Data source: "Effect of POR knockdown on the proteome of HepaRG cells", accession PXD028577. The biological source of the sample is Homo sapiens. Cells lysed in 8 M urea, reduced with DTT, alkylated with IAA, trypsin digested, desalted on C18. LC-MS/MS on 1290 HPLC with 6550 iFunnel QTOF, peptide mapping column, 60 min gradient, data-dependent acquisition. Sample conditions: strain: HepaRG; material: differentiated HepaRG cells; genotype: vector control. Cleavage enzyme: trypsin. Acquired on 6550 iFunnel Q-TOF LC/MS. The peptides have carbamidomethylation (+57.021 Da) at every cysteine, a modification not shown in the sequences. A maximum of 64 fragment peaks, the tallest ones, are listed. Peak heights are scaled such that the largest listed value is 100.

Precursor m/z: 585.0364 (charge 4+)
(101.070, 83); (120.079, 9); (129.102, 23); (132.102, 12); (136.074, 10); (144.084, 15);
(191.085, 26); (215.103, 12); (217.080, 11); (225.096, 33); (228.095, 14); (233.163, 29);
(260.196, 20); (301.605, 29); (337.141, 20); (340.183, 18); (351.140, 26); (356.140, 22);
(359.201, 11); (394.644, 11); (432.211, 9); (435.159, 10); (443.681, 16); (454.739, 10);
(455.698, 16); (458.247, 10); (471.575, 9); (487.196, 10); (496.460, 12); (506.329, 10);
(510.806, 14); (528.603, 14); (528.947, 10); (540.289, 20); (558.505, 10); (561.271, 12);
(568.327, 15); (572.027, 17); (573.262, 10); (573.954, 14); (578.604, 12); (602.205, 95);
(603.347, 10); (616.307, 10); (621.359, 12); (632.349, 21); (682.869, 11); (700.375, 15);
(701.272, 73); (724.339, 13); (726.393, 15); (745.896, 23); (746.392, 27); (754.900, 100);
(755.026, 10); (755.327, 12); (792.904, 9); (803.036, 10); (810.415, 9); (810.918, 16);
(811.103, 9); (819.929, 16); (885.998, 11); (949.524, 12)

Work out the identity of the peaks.
y2 +LK = 260.196; y4 +FV = 506.329; y5 +D = 621.359; y9(2+) = 510.806; y11(2+) +QD = 632.349; y12(2+) +T = 682.869; y13(2+) +S = 726.393; y14(2+) +G = 754.900; b2 +SH = 225.096; b3 +M = 356.140; b5 +MD = 602.205; b5(2+) = 301.605; b6 +V = 701.272; b6(2+) = 351.140; b8(2+) +QG = 443.681; b9(2+) +S = 487.196; y1-18 = 129.102; y5-18 = 603.347; y14-18(2+) = 745.896; y14-17(2+) = 746.392; y15-17(2+) = 810.415; internal-DV = 215.103; Imm-Q = 101.070; Imm-F = 120.079; y15-17(2+) isotope = 810.918

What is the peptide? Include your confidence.
1. SHMMDVQGSTQDSAIKDFVLK, probability 0.99

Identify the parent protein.
Protein disulfide-isomerase A4 (PDIA4, P13667), residues 371 to 391.

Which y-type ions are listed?
y2, y4, y5, y9, y11, y12, y13 and y14.

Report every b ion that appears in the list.
b2, b3, b5, b6, b8 and b9.